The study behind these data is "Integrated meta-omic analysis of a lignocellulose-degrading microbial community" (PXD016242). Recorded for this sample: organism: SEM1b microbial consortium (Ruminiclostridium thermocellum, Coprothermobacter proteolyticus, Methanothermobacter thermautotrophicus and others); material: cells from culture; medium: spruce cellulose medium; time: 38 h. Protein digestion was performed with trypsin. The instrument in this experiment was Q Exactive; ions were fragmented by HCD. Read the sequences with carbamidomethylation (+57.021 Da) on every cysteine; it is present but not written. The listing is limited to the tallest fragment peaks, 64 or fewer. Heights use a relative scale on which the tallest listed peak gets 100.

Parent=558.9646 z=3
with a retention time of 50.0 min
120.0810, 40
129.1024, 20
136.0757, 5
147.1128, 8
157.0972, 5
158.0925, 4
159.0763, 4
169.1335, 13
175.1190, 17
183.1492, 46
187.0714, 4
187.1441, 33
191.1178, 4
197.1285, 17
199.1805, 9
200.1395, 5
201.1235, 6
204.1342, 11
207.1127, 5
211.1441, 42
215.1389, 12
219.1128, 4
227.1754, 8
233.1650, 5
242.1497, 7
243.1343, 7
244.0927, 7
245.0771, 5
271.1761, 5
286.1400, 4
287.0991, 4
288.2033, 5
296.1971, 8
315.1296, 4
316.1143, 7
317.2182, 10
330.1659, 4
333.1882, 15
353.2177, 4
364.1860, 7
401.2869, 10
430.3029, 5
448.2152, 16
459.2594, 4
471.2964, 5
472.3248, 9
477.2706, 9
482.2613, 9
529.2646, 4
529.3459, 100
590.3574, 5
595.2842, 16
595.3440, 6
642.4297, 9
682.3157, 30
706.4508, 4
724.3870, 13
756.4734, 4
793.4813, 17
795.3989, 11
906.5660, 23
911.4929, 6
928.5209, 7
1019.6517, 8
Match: GVPVVGELELSFDASR
Certainty: secure, 99%
Modified residues: none
Molecular formula: C74H119N19O25
Calculated monoisotopic mass: 1673.8625 Da
Cleavages seen: 8 of 15
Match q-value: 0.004
From protein: UDP-N-acetylmuramoylalanine--D-glutamate ligase (murD, B5Y8C5)
Fragment assignments: y(1) at 175.1190 | y(3) at 333.1882 | y(4) at 448.2152 | y(5) at 595.2842 | y(6) at 682.3157 | y(7) at 795.3989 | b(2) at 157.0972 | b(4) at 353.2177 | y(1)-NH3 at 158.0925 | a(2) at 129.1024 | int(VGE) at 286.1400 | int(VPV) at 296.1971 | int(ELS) at 330.1659 | int(PVVGE) at 482.2613 | int(PVVGEL) at 595.3440 | Imm-F at 120.0810